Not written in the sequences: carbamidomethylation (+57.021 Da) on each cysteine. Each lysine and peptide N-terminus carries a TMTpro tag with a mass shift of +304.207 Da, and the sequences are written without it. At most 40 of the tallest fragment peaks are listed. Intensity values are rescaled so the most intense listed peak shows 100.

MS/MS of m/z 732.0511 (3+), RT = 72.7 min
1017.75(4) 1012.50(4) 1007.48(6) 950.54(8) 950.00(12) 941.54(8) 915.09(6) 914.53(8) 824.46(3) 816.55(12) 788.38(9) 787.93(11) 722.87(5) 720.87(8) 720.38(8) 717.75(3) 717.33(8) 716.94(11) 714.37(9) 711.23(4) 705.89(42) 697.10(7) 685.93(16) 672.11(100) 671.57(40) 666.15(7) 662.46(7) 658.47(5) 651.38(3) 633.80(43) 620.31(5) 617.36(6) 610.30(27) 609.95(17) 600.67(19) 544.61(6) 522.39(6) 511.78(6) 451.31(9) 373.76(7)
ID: LRGDLYPNHGFGPVANY, 99%
Precursor error: +1.0 ppm; Matched intensity: 51%; Backbone bonds with an ion: 10 of 16; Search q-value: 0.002; Specificity: one end was not made by the enzyme; Residues the ladder does not order: L1-D4, L5-Y6, P7-N8, P13-V14
Peak assignments:
ion	m/z
y6	620.31
y8	824.46
b4²⁺	373.76
b6²⁺	511.78
b8²⁺	617.36
b9²⁺	685.93
b10²⁺	714.37
b11²⁺	787.93
b12²⁺	816.55
b14²⁺	914.53
b14³⁺	610.30
b15²⁺	950.00
b15³⁺	633.80
b16³⁺	672.11

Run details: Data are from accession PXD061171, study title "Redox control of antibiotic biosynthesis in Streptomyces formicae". The sample was prepared from Streptomyces formicae. Proteolysis: trypsin. Peptides were fragmented with CID and the spectra were recorded on Orbitrap Eclipse. Fragment m/z values are accurate only to about 0.5.